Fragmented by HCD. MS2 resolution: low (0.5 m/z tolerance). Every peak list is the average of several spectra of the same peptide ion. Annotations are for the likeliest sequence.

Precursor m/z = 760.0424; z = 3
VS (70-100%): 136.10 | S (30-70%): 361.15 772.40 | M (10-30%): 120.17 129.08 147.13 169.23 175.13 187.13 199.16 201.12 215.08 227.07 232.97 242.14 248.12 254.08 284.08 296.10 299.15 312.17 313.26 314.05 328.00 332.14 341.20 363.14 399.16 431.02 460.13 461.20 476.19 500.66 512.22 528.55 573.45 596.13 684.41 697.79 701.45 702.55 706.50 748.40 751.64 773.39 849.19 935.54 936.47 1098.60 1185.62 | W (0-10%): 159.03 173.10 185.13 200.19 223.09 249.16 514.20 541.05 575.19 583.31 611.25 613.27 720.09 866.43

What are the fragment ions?
147.13 (y_1 +K); 248.12 (y_2 +T); 361.15 (y_3 +L); 460.13 (y_4 +V); 573.45 (y_5 +L); 701.45 (y_6 +Q); 772.40 (y_7 +A); 935.54 (y_8 +Y); 1098.60 (y_9 +Y); 1185.62 (y_10 +S); 706.50 (y_12^2 +PE); 159.03 (b_2 +AS); 129.08 (y_1-18); 684.41 (y_6-17); 254.08 (b_3-18); 136.10 (imm Y); 461.20 (y_4 iso1); 936.47 (y_8 iso1)

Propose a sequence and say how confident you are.
  ASLTDDYTPESYYAQLVLTK [almost certain, 99%]

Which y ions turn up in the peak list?
y1, y2, y3, y4, y5, y6, y7, y8, y9, y10 and y12.

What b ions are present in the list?
b2.

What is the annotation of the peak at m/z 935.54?
m/z: 935.54 | Ion: y_8 | Description: the last 8 residues (YAQLVLTK), charge 1+